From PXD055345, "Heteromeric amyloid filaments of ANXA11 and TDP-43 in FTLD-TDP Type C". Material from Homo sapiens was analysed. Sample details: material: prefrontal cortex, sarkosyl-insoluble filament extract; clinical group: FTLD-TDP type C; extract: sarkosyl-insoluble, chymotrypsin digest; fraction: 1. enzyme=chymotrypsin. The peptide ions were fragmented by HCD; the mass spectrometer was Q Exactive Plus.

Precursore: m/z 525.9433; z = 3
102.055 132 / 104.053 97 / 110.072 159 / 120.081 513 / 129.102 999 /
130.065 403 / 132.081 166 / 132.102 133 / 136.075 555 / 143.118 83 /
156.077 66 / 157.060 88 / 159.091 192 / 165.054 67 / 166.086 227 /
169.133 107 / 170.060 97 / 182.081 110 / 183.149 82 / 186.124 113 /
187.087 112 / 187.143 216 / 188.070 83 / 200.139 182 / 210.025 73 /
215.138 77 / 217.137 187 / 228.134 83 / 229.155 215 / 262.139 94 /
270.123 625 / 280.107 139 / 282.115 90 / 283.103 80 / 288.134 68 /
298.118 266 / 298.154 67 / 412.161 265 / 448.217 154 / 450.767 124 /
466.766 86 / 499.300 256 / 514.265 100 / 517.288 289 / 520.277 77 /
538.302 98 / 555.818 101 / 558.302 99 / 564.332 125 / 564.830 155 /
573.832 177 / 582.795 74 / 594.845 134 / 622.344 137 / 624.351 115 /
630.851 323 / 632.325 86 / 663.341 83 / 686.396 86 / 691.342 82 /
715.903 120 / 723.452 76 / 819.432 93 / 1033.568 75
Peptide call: EWNLTIKKDWKD
Confidence: secure
Lower-ranked matches: none close
Error: -0.8 ppm
Share of listed intensity explained: 26%
Species: Homo sapiens
Measured neutral mass: 1574.808 Da
Order not shown by the fragments: E1-W2, K8-D9, K11-D12
Labelled peaks:
102.055 132 "a1" / 104.053 97 "?" / 110.072 159 "?" / 120.081 513 "?" / 129.102 999 "?" /
130.065 403 "?" / 132.081 166 "?" / 132.102 133 "?" / 136.075 555 "?" / 143.118 83 "?" /
156.077 66 "?" / 157.060 88 "?" / 159.091 192 "Imm-W" / 165.054 67 "?" / 166.086 227 "?" /
169.133 107 "?" / 170.060 97 "?" / 182.081 110 "?" / 183.149 82 "?" / 186.124 113 "?" /
187.087 112 "?" / 187.143 216 "?" / 188.070 83 "?" / 200.139 182 "?" / 210.025 73 "?" /
215.138 77 "?" / 217.137 187 "?" / 228.134 83 "?" / 229.155 215 "?" / 262.139 94 "y2" /
270.123 625 "?" / 280.107 139 "?" / 282.115 90 "?" / 283.103 80 "?" / 288.134 68 "a2" /
298.118 266 "b2-H2O" / 298.154 67 "?" / 412.161 265 "b3-H2O" / 448.217 154 "y3" / 450.767 124 "?" /
466.766 86 "y7^2+" / 499.300 256 "?" / 514.265 100 "?" / 517.288 289 "y8^2+" / 520.277 77 "prec-NH3^3+" /
538.302 98 "?" / 555.818 101 "?" / 558.302 99 "KKDW internal" / 564.332 125 "?" / 564.830 155 "y9-H2O^2+" /
573.832 177 "y9^2+" / 582.795 74 "?" / 594.845 134 "?" / 622.344 137 "y10-NH3^2+" / 624.351 115 "?" /
630.851 323 "y10^2+" / 632.325 86 "?" / 663.341 83 "?" / 686.396 86 "?" / 691.342 82 "y5" /
715.903 120 "?" / 723.452 76 "?" / 819.432 93 "y6" / 1033.568 75 "y8"